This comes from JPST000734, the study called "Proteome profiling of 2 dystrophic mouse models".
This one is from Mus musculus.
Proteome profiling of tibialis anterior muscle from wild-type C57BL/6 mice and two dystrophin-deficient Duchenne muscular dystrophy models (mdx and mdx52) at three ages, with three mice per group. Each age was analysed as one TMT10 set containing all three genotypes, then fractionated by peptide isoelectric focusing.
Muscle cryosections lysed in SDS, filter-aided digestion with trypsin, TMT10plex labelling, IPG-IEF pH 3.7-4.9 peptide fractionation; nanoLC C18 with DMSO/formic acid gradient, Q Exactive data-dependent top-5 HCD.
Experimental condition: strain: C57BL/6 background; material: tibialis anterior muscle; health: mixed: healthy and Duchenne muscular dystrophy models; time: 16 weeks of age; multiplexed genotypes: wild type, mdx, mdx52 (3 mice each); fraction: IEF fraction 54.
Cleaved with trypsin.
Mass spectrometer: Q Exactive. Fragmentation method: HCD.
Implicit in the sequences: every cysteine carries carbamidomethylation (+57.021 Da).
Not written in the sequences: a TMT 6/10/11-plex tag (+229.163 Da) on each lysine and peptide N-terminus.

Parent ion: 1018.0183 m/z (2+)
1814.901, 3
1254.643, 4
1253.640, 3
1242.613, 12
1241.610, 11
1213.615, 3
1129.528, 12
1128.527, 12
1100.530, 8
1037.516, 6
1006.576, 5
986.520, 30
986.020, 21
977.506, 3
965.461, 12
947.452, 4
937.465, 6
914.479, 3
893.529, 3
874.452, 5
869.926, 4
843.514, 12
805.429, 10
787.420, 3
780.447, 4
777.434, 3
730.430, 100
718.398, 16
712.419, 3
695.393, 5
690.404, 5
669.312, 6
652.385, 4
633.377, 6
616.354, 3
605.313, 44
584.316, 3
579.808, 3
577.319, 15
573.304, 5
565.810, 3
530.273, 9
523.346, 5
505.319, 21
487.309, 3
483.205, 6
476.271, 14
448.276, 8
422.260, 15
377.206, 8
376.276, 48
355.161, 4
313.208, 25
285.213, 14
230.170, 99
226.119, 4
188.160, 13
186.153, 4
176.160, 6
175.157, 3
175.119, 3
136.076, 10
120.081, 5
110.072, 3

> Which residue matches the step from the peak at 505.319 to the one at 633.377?
Difference 128.058, in line with glutamine (Q) (residue mass 128.059).

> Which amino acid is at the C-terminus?
The residue is lysine (K).

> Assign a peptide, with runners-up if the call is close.
  M[Oxidation]YELSCYLPQEK [99%]

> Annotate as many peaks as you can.
136.076 (imm Y), 230.170 (intact tag), 355.161 (internal PQE), 376.276 (y1), 377.206 (b1), 476.271 (b2-CH4SO), 487.309 (y2-H2O), 505.319 (y2), 605.313 (b3-CH4SO), 616.354 (y3-NH3), 633.377 (y3), 669.312 (b3), 712.419 (y4-H2O), 718.398 (b4-CH4SO), 730.430 (y4), 805.429 (b5-CH4SO), 843.514 (y5), 965.461 (b6-CH4SO), 986.020 (prec-CH4SO(2+)), 986.520 (prec-CH4SO(2+) iso1), 1006.576 (y6), 1128.527 (b7-CH4SO), 1129.528 (b7-CH4SO iso1), 1241.610 (b8-CH4SO), 1242.613 (b8-CH4SO iso1), 1253.640 (y8), 1254.643 (y8 iso1)

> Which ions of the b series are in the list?
b1 and b3.